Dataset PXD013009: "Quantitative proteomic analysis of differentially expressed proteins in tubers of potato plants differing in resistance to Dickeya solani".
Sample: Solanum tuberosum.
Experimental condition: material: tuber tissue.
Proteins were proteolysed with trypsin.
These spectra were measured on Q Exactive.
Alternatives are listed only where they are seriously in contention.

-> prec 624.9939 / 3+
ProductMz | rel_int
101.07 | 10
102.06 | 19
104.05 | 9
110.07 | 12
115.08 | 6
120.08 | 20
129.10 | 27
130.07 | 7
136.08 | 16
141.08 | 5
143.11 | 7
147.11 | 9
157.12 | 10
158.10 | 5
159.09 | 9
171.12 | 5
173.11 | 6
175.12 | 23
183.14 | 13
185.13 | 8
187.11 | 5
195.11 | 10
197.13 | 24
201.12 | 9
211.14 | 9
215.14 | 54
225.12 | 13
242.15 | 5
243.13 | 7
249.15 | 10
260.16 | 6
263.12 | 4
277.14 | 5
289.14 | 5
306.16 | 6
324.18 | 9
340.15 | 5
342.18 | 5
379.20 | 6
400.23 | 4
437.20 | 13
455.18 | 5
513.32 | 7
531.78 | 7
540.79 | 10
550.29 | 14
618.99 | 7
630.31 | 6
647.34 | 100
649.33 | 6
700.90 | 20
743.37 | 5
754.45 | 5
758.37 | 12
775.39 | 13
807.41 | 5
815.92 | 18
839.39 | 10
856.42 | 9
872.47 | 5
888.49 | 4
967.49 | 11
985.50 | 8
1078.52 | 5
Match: ELDDLRDKLQPLMMR
Chance of being right: 99%
Other possibilities: none in contention
Molecular formula: C79H137N23O25S2; Calculated mass: 1871.9597 Da; Error: +0.1 ppm; Bonds covered: 10 of 14; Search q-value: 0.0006; Neutral mass: 1871.960 Da
Marked peaks:
175.12	y(1)
306.16	y(2)
437.20	y(3)
550.29	y(4)
647.34	y(5)
324.18	y(5)(2+)
775.39	y(6)
888.49	y(7)
700.90	y(11)(2+)
815.92	y(13)(2+)
872.47	y(14)(2+)
243.13	b(2)
985.50	b(8)
158.10	y(1)-NH3
289.14	y(2)-NH3
630.31	y(5)-NH3
758.37	y(6)-NH3
807.41	y(13)-NH3(2+)
225.12	b(2)-H2O
340.15	b(3)-H2O
455.18	b(4)-H2O
839.39	b(7)-H2O
967.49	b(8)-H2O
540.79	b(9)-H2O(2+)
215.14	a(2)
618.99	p-H2O(3+)
342.18	internal-PLM
513.32	internal-LRDK
104.05	imm. M